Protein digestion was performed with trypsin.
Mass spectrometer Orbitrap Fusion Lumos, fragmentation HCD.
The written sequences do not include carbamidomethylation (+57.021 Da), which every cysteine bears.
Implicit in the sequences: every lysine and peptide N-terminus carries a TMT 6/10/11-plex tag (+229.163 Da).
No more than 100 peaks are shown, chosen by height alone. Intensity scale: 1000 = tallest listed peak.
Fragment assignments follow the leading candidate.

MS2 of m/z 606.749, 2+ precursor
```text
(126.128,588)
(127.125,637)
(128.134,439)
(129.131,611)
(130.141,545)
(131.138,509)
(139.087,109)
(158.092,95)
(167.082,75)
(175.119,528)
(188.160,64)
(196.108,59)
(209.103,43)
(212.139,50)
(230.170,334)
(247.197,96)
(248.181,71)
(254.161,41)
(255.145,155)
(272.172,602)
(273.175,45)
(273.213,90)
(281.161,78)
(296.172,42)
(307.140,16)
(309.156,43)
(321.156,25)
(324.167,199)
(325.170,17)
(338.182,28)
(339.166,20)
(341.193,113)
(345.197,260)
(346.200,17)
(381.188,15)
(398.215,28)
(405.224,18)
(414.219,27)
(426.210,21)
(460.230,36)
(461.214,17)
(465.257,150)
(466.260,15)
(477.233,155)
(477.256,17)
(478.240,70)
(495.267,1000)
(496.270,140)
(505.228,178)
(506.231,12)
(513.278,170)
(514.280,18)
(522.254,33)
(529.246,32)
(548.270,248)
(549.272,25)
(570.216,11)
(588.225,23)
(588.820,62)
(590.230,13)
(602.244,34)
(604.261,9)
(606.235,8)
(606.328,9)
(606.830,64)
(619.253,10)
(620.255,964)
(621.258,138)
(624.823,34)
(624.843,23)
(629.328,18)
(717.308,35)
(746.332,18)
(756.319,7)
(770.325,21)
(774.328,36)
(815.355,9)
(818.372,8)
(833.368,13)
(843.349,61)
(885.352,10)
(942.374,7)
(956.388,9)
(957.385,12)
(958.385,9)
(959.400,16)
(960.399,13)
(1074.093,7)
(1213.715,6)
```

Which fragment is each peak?
175.119 [y1]; 272.172 [y2]; 345.197 [b1]; 505.228 [b2]; 620.255 [b3]; 717.308 [b4]; 774.328 [b5]; 158.092 [y1-17]; 254.161 [y2-18]; 255.145 [y2-17]; 341.193 [y3-98]; 398.215 [y4-98]; 495.267 [y5-98]; 770.325 [y7-98]; 602.244 [b3-18]; 756.319 [b5-18]; 843.349 [b6-98]; 477.233 [a2]; 746.332 [a5]; 230.170 [whole tag]; 126.128 [reporter ion]; 127.125 [reporter ion]; 128.134 [reporter ion]; 129.131 [reporter ion]; 130.141 [reporter ion]; 131.138 [reporter ion]; 273.175 [y2+i]; 346.200 [b1+i]; 478.240 [a2+i]; 496.270 [y5-98+i]; 506.231 [b2+i]; 621.258 [b3+i]

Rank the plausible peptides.
1) DCDPGS(+79.97)PR (almost certain, 99%)

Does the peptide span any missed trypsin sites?
Zero missed sites.